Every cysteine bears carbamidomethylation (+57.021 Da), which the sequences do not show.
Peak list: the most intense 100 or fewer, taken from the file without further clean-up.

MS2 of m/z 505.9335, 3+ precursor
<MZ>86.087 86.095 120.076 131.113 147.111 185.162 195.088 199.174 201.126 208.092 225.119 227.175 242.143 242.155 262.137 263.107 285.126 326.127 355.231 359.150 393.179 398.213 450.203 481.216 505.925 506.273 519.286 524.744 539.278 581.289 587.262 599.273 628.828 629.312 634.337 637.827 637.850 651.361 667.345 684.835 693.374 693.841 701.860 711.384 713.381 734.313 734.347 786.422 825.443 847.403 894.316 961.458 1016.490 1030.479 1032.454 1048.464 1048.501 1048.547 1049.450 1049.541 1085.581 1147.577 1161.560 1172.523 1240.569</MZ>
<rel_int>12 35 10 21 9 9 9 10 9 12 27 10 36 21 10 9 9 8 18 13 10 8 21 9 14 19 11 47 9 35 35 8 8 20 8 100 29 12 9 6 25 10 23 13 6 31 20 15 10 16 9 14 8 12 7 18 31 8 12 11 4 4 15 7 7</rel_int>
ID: LQLLSNLFHGMDK
Confidence: secure
Mods: none; Calculated mass: 1514.7915 Da; Precursor error: -8.5 ppm; Intensity explained: 54%; Bonds covered: 12 of 12; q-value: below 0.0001; Protein match: Eukaryotic translation initiation factor 3 subunit M (EIF3M, Q7L2H7); Position in protein: 103-115; Protein's organism: Homo sapiens
Assignments: 637.83 [y11^2], 524.74 [y9^2], 86.10 [imm(L/I)], 587.26 [y5], 581.29 [y10^2], 1048.50 [y9], 734.31 [y6], 225.12 [b2-17], 701.86 [y12^2], 450.20 [y4], 629.31 [y11-17^2], 355.23 [b3], 847.40 [y7], 1161.56 [y10], 961.46 [y8], 359.15 [y6-17^2], 1030.48 [y9-18], 227.18 [int LL], 262.14 [y2], 393.18 [y3], 195.09 [int HG], 147.11 [y1], 285.13 [y5-18^2], 326.13 [int HGM], 628.83 [y11-18^2]

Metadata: Origin (species): Homo sapiens. The sample: strain: 585A1 induced pluripotent stem cell line; material: cells. Protease used: trypsin. Source instrument: TripleTOF 5600.